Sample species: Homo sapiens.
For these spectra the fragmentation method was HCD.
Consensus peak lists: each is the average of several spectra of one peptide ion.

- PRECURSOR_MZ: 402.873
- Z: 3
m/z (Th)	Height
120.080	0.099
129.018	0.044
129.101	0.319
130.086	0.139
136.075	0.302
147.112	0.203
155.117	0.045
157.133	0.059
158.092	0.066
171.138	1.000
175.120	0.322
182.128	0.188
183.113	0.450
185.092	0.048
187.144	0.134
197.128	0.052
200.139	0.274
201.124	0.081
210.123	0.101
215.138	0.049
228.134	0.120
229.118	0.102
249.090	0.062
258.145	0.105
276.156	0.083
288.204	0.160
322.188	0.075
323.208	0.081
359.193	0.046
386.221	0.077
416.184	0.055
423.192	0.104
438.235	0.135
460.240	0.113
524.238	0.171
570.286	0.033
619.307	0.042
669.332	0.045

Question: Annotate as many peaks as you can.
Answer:
  129.101 y1-H2O
  130.086 y1-NH3
  147.112 y1
  200.139 a2
  210.123 b2-H2O
  228.134 b2
  258.145 y2-H2O
  276.156 y2
  323.208 b3-H2O
  359.193 y3-CH4SO
  423.192 y3
  438.235 b4-H2O
  460.240 y4-CH4SO
  524.238 y4
  570.286 b5
  619.307 y5-H2O

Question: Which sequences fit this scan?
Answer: QVLDNLTM[Oxidation]EK [confident]

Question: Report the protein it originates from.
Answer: Keratin, type I cytoskeletal 9 (KRT9, P35527), residues 262 to 271.

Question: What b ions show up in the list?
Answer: b2 and b5.

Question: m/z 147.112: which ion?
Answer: For m/z 147.112, the assignment is y1: the last residue (K), charge 1+.